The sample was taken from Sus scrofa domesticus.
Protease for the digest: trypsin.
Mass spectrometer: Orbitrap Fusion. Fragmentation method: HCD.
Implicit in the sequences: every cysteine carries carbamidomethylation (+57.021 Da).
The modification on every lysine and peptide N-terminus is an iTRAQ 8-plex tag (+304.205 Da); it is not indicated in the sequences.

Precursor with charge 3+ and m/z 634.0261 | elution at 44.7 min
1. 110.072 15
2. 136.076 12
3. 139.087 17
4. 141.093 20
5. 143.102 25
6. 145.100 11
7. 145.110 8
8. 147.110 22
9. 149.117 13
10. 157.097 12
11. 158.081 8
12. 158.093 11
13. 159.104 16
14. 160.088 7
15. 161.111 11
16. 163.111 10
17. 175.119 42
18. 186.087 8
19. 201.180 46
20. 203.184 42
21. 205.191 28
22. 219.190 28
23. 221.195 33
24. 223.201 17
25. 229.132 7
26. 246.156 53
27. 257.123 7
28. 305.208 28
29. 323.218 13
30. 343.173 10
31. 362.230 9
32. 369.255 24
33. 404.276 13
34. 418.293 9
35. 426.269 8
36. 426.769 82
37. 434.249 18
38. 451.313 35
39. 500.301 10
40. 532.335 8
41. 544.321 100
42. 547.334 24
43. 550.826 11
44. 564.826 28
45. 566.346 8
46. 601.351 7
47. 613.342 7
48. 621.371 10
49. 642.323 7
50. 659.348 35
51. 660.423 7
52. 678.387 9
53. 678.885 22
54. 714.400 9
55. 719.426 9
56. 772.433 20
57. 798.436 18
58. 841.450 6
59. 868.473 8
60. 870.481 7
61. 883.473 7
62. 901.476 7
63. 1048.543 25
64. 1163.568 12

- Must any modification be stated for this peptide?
  Yes. Modification(s): deamidation on N6.

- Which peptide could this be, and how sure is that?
  KDFELN[Deamidated]ALNAR [0.99]

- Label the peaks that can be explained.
  158.093  y(1)-NH3
175.119  y(1)
186.087  internal NA
229.132  y(2)-NH3
246.156  y(2)
343.173  y(3)-NH3
369.255  b(1)^2+
426.769  b(2)^2+
544.321  y(5)
564.826  b(4)^2+
621.371  b(5)^2+
642.323  y(6)-NH3
659.348  y(6)
678.885  b(6)^2+
714.400  b(7)^2+
772.433  y(7)
883.473  y(8)-H2O
901.476  y(8)
1048.543  y(9)
1163.568  y(10)

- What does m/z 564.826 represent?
  The peak at m/z 564.826 is assigned to b(4)^2+, which represents the first 4 residues (KDFE), charge 2+.

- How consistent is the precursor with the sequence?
  The deviation from the calculated m/z of 634.0298 is -5.8 ppm.

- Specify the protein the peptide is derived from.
  Myosin-7 (MYH7, P79293), residues 1083 to 1093 (other genes whose proteins hold it: 16).

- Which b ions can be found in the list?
  b1, b2, b4, b5, b6 and b7.